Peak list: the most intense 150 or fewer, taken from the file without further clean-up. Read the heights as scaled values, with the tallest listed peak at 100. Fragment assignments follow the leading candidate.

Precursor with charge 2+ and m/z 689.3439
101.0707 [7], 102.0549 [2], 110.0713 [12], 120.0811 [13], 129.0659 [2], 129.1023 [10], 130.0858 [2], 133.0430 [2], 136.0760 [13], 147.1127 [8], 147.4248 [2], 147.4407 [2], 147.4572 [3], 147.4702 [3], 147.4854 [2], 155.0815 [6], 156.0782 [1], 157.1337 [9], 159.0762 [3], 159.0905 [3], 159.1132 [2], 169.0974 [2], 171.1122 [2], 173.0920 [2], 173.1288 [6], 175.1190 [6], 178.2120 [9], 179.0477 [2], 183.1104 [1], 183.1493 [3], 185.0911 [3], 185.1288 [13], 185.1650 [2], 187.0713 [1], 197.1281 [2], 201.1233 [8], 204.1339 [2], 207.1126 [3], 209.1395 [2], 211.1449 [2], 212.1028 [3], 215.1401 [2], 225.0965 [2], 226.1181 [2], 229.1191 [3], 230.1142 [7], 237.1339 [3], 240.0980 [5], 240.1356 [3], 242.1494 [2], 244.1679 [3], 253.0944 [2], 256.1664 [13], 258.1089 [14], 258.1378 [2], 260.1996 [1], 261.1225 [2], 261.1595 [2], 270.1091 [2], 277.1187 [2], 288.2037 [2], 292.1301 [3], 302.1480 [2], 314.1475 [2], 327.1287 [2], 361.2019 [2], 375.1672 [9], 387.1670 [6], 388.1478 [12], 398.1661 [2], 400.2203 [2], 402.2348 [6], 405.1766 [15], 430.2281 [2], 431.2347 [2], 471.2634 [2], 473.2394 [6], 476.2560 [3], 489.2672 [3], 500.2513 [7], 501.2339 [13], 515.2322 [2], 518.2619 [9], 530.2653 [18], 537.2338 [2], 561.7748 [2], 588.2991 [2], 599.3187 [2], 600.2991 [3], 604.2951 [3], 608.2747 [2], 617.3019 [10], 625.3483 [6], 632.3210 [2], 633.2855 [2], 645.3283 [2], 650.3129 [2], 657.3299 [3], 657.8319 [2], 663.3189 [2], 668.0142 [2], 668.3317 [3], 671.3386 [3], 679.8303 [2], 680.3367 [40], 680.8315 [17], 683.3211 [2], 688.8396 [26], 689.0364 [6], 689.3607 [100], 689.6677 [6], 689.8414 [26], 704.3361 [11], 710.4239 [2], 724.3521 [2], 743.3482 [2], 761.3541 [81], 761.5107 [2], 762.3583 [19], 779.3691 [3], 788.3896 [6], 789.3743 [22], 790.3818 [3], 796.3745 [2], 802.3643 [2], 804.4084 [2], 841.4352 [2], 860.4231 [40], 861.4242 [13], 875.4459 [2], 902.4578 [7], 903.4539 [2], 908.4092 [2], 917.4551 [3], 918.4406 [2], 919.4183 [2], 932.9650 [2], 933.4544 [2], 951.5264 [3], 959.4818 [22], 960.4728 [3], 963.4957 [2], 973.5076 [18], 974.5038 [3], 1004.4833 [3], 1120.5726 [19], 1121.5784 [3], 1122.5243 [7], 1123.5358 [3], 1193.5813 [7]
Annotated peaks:
mz,ion
175.1190,y1 +R
530.2653,y6
617.3019,y7 +S
704.3361,y8 +S
860.4231,y10 +VG
973.5076,y11 +L
1120.5726,y12 +F
258.1089,b2 +QE
405.1766,b3 +F
518.2619,b4 +L
302.1480,y3-NH3
240.0980,b2-H2O
387.1670,b3-H2O
388.1478,b3-NH3
500.2513,b4-H2O
501.2339,b4-NH3
599.3187,b5-H2O
600.2991,b5-NH3
657.3299,b6-NH3
101.0707,a1
230.1142,a2
680.3367,p-H2O²⁺
155.0815,internal PG
185.0911,internal SP
212.1028,internal PGG
261.1595,internal FL
277.1187,internal EF
489.2672,internal EFLV
102.0549,imm(E)
120.0811,imm(F)
680.8315,p-H2O²⁺+i
861.4242,y10+i
974.5038,y11+i
1121.5784,y12+i
Best hit: QEFLVGSSPGGSGR (very high)
Mods: none | Calculated monoisotopic mass: 1376.6684 Da | Bonds covered: 7 of 13 | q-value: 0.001

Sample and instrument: Synthetic tryptic peptides representing human proteins were made in pools of about 1,000 peptides and measured by LC-MS/MS. Runs differ by peptide pool and by fragmentation method (HCD, CID, ETD, EThCD), to build a spectral library for deep-learning spectrum prediction. Conditions of this sample: run type: standard; material: synthetic tryptic peptide pool. Instrument and fragmentation method: Orbitrap Fusion ETD, HCD. No biological sample was used; the peptides were synthesised.